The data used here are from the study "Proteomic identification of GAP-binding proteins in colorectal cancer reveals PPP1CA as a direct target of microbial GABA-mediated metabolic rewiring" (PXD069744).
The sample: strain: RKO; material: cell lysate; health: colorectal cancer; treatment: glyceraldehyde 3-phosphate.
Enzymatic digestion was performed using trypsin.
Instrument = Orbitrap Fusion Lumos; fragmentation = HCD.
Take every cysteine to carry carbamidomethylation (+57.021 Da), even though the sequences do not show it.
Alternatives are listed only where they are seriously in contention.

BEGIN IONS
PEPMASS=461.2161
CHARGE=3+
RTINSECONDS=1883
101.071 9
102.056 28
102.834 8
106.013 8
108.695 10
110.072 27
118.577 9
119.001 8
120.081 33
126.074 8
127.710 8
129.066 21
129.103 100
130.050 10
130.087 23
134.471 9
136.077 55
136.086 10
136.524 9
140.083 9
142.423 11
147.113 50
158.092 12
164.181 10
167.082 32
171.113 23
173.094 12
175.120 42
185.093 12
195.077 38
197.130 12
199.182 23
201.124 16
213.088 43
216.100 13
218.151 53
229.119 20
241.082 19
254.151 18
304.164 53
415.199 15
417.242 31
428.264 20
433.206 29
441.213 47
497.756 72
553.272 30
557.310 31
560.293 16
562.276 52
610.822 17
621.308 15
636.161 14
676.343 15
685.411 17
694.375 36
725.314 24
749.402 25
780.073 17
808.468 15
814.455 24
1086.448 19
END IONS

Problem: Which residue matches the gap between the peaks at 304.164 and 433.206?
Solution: Spacing 129.042 -> glutamine (Q) with deamidation, residue mass 129.043.

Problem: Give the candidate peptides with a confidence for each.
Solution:
1. EEELREYQ(+0.98)ER [almost certain, 99%]

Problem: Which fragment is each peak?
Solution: 497.76 (y7++), 136.08 (imm Y), 304.16 (y2), 562.28 (y8++), 441.21 (y6++), 175.12 (y1), 553.27 (y8-H2O++), 433.21 (y3), 102.06 (a1), 725.31 (y5), 241.08 (b2-H2O), 415.20 (y3-H2O), 158.09 (y1-NH3)

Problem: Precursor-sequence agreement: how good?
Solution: The m/z calculates to 461.2125, so the error is +7.8 ppm.